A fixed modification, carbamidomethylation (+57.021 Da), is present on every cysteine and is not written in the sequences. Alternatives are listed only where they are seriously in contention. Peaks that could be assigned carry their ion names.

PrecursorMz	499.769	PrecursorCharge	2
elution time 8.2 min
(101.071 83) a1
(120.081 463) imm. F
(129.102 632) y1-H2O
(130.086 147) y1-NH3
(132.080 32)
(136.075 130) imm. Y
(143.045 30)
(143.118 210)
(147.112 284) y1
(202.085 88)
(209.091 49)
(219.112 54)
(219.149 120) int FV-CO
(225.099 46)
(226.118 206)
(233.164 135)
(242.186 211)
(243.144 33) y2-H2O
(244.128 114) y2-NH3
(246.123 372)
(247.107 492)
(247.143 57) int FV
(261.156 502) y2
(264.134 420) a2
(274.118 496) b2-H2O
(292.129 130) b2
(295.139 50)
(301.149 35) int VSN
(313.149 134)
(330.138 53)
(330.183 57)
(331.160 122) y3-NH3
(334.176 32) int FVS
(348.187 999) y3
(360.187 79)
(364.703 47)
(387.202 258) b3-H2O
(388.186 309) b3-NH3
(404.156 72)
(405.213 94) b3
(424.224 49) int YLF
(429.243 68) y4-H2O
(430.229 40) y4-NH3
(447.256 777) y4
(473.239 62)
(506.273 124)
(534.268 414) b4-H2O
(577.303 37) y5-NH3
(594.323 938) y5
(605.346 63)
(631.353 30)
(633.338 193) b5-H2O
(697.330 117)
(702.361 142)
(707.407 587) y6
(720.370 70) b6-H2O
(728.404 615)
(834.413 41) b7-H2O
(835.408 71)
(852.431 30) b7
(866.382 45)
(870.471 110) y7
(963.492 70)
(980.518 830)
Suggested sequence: QYLFVSNK [near certain]
Intensity explained: 66% | Bonds covered: 7 of 7 | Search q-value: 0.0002 | Measured neutral mass: 997.523 Da | Stretches of unproven order: none

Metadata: Sample conditions: material: cells. Protein digestion was performed with trypsin. Instrument | Orbitrap Fusion Lumos.